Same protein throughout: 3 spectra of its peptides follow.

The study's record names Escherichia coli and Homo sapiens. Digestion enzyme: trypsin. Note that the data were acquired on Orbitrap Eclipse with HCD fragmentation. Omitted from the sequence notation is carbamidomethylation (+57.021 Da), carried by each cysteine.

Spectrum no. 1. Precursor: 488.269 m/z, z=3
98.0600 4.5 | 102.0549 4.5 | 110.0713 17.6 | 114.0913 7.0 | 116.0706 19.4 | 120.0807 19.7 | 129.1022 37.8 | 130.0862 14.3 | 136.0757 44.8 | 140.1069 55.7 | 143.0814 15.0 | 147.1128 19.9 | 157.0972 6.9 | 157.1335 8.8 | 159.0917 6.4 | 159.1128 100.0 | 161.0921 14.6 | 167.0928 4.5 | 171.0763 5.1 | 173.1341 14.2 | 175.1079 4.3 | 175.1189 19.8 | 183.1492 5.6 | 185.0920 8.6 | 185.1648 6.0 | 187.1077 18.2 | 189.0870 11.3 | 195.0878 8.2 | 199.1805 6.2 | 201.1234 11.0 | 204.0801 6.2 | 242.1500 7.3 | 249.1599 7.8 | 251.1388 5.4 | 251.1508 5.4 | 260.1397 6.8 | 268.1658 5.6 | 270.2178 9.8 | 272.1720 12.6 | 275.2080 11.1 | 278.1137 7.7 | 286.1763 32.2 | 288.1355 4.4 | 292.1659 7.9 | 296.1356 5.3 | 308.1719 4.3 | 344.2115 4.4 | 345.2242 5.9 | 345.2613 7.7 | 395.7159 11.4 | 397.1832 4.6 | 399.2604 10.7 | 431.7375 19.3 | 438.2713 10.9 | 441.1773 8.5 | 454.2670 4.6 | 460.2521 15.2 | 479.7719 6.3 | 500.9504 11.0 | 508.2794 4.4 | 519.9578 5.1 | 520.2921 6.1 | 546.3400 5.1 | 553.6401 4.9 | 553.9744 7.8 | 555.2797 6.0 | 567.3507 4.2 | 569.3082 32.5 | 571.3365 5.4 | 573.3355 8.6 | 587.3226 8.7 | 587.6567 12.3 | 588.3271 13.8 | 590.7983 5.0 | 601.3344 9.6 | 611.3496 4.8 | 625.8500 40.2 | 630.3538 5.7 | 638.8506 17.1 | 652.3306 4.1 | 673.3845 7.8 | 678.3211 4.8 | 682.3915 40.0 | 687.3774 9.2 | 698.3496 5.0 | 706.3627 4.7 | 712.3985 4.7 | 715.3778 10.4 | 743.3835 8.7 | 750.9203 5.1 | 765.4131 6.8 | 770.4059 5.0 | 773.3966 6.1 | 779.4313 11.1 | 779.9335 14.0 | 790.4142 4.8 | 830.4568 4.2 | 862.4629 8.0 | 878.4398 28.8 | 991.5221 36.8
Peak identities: y1 = 147.1128, y2 = 275.2080, y3 = 438.2713, y4 = 601.3344, y5 = 715.3778, y6 = 878.4398, y7 = 991.5221, y8^2 = 588.3271, y9^2 = 638.8506, b2 = 187.1077, b7 = 862.4629, b7^2 = 431.7375, y1-18 = 129.1022, y1-17 = 130.0862, y5-17 = 698.3496, b4-18 = 454.2670, b5-18 = 567.3507, a2 = 159.1128, internal-TK(+56.03)I = 399.2604, internal-YNY = 441.1773, immonium Y = 136.0757
ID: SVTK(+56.03)IYNYYKK (confidence 90%)

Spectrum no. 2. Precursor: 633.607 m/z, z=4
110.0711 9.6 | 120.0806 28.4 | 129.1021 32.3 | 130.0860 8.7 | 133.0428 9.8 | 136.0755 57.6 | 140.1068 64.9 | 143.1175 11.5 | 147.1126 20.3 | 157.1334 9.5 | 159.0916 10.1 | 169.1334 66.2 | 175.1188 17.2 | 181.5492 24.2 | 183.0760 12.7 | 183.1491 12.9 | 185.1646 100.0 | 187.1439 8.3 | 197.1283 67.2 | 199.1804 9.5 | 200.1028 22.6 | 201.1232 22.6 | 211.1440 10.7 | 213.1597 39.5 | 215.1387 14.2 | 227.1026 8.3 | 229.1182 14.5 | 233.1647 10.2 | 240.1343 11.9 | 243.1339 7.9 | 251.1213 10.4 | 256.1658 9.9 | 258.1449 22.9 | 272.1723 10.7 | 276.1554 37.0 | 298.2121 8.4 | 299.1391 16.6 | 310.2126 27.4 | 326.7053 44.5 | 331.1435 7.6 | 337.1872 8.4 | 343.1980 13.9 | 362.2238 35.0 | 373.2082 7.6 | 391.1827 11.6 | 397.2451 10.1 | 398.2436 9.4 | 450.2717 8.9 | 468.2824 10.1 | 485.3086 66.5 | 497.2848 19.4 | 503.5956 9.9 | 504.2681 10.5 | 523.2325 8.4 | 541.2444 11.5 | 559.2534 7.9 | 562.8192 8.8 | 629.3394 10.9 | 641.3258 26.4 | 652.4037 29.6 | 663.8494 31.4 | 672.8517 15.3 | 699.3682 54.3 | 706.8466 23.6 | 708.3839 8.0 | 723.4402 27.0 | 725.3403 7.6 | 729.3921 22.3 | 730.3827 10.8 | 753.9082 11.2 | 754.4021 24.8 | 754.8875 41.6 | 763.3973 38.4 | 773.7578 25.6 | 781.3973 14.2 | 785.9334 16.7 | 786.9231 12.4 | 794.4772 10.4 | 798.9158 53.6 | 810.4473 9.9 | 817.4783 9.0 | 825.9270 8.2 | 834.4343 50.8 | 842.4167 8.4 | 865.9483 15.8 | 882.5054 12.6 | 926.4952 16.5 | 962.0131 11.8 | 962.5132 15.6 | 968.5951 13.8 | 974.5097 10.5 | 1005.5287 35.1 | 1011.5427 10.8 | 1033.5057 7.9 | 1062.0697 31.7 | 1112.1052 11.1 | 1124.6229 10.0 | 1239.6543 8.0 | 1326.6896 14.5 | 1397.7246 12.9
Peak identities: y1 = 147.1126, y2 = 276.1554, y3 = 391.1827, y4 = 504.2681, y5 = 641.3258, y6 = 754.4021, y7 = 882.5054, y8 = 1011.5427, y9 = 1124.6229, y9^2 = 562.8192, y10 = 1239.6543, y11 = 1326.6896, y11^2 = 663.8494, y12 = 1397.7246, y12^2 = 699.3682, y13^2 = 763.3973, y14^2 = 798.9158, y15^2 = 834.4343, y16^2 = 926.4952, y17^2 = 962.0131, y18^2 = 1005.5287, y19^2 = 1062.0697, y19^3 = 708.3839, y21^3 = 773.7578, b2 = 213.1597, b3 = 310.2126, y1-18 = 129.1021, y1-17 = 130.0860, y2-18 = 258.1449, y13-17^2 = 754.8875, y15-17^2 = 825.9270, a2 = 185.1646, internal-VP-28 = 169.1334, internal-VP = 197.1283, internal-AQ = 200.1028, internal-LS = 201.1232, internal-LE-28 = 215.1387, internal-DL = 229.1182, internal-LE = 243.1339, internal-AK(+56.03) = 256.1658, internal-SAK(+56.03) = 343.1980, internal-PVLS = 397.2451, internal-PVLSA = 468.2824, internal-PVLSAK(+56.03) = 652.4037, immonium H = 110.0711, y17^2 13C = 962.5132
ID: LVPVLSAK(+56.03)AAQASDLEKIHLDEK (confidence 90%)

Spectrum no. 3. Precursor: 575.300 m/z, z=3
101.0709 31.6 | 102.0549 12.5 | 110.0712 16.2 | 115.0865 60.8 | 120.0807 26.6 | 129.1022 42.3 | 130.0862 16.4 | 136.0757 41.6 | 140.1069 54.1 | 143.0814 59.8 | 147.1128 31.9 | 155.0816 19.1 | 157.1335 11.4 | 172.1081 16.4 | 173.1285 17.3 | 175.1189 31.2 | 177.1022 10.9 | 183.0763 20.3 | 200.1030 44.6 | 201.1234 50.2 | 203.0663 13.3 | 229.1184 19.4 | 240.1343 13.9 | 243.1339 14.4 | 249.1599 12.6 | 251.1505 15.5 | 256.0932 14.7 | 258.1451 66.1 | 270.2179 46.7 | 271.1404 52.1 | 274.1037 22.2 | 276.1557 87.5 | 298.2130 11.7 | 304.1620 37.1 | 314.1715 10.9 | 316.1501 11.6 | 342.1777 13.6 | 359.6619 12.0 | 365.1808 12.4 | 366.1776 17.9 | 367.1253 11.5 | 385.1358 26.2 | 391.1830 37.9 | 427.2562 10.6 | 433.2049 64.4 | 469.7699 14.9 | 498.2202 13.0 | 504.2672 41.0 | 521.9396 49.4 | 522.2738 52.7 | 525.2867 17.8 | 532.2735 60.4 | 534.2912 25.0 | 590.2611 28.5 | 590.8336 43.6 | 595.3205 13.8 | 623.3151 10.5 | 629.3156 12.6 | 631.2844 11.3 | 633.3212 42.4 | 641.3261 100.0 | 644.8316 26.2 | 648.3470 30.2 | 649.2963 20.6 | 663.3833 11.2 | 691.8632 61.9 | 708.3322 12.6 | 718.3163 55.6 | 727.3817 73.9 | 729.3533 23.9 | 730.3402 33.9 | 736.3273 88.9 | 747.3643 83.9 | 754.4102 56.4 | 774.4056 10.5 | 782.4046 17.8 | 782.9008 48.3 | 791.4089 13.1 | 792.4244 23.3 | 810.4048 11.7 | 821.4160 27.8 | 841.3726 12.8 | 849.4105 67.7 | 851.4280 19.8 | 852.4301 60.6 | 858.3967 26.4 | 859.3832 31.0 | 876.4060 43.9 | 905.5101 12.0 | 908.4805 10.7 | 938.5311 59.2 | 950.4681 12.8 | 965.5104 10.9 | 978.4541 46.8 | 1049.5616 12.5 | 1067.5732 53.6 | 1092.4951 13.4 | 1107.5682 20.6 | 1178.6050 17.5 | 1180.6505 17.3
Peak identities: y1 = 147.1128, y2 = 276.1557, y3 = 391.1830, y4 = 504.2672, y5 = 641.3261, y6 = 754.4102, y7 = 938.5311, y7^2 = 469.7699, y8 = 1067.5732, y8^2 = 534.2912, y9 = 1180.6505, y9^2 = 590.8336, y10^2 = 648.3470, y11^2 = 691.8632, y12^2 = 727.3817, y13^2 = 791.4089, b2 = 143.0814, b3 = 271.1404, b4 = 342.1777, y1-18 = 129.1022, y1-17 = 130.0862, y2-18 = 258.1451, y5-18 = 623.3151, y8-18 = 1049.5616, y8-18^2 = 525.2867, y13-18^2 = 782.4046, y13-17^2 = 782.9008, a2 = 115.0865, internal-ASD-18 = 256.0932, internal-ASD = 274.1037, internal-SDL = 316.1501, internal-HLD = 366.1776, internal-LEK(+56.03) = 427.2562, immonium Q = 101.0709, immonium E = 102.0549, immonium H = 110.0712
ID: AAQASDLEK(+56.03)IHLDEK (confidence 90%)

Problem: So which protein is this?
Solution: Transaldolase (TALDO1, P37837, Homo sapiens).

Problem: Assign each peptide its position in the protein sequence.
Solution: SVTKIYNYYKK (216-226), LVPVLSAKAAQASDLEKIHLDEK (270-292), AAQASDLEKIHLDEK (278-292).

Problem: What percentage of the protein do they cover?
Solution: 10%, that is 34 of 337 residues.